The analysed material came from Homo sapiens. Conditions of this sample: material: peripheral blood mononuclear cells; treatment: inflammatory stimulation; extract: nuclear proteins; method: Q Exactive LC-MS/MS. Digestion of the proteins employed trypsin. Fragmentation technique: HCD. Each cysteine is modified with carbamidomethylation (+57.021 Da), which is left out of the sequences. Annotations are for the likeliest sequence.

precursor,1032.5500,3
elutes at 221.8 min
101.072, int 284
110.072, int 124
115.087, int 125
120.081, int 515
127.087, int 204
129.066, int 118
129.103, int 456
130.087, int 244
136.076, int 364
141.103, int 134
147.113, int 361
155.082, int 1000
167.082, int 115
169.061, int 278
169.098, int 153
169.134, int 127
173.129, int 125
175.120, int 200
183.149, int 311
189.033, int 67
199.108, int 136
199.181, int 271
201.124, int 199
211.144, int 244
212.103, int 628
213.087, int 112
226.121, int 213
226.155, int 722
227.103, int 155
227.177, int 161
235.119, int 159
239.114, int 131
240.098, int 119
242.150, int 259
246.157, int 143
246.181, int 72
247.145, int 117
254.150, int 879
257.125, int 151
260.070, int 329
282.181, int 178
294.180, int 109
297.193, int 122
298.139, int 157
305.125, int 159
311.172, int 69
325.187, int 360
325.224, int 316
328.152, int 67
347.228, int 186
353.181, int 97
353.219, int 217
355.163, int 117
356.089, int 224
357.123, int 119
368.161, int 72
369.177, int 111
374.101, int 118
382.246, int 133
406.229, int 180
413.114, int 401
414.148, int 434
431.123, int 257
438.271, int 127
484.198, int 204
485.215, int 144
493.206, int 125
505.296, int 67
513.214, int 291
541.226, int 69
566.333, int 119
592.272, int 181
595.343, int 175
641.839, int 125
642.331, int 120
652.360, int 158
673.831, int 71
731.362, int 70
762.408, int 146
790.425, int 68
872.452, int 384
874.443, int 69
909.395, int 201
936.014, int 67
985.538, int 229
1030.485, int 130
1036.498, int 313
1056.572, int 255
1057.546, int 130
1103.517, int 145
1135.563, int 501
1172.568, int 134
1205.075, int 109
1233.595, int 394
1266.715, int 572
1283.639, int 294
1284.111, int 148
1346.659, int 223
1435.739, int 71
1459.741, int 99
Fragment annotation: y1 (147.113), y4 (406.229), y5 (505.296), y6 (652.360), y8 (872.452), y9 (985.538), y10 (1056.572), y12 (1266.715), y14++ (762.408), b2 (227.177), b9 (1036.498), b10 (1135.563), b12 (1346.659), b12++ (673.831), b13 (1459.741), y1-H2O (129.103), y1-NH3 (130.087), y2-NH3 (201.124), a2 (199.181), internal ALG (242.150), internal PLA (282.181), internal VPN (311.172), internal PNI (325.187), internal TEP (328.152), internal QQ(deam)P (355.163), internal GYF (368.161), internal PNIL (438.271), internal EPHE (493.206), internal PNILQ (566.333), internal PHEEV (592.272), imm(Q) (101.072), imm(H) (110.072), imm(F) (120.081), imm(Y) (136.076)
What it could be:
#1 LLSTEPHEEVPNILQQ(deam)PLALGYFVSTAK (45%)
#2 LLSTEPHEEVPNILQ(deam)QPLALGYFVSTAK (45%)
#3 LLSTEPHEEVPNILQQPLALGYFVSTAK as its M+1 isotope (5%)
Protein match: Mediator of RNA polymerase II transcription subunit 13 (MED13, Q9UHV7); Position in protein: 2046-2073; Protein's organism: Homo sapiens; Neutral mass: 3094.628 Da